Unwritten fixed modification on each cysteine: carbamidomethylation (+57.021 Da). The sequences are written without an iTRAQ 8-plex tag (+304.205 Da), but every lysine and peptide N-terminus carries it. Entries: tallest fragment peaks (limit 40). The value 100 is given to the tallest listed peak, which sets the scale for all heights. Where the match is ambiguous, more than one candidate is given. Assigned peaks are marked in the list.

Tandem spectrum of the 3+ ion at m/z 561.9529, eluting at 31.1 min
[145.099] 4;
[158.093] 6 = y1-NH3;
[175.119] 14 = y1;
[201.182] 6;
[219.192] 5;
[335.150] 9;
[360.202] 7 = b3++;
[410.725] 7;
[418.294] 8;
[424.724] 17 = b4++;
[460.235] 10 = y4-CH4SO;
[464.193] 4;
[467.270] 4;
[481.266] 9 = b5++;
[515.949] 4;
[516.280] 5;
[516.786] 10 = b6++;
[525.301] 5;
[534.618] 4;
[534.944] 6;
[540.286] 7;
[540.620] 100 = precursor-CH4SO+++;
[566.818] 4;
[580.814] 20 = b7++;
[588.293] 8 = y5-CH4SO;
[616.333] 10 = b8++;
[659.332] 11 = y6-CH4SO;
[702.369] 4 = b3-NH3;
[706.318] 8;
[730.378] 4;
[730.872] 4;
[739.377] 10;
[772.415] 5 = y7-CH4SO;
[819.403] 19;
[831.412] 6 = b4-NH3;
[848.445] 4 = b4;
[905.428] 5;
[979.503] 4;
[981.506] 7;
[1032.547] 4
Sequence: REEELAQAM[Oxidation]MR
Confidence: 55%
Alternative assignments: REEELAQAMM[Oxidation]R, probability 45%
Localization is not certain.
Source protein: Putative myosin heavy chain, non-muscle-like (C7M84_023302, A0A3R7MQU7)
Organism: Penaeus vannamei
Observed mass: 1682.837 Da

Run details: Species: Penaeus vannamei. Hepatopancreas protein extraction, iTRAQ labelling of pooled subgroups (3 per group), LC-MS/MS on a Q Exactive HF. Recorded for this sample: material: hepatopancreas; treatment: white spot syndrome virus infection; time: 12 h post infection. Protease: trypsin. Source instrument: Q Exactive HF.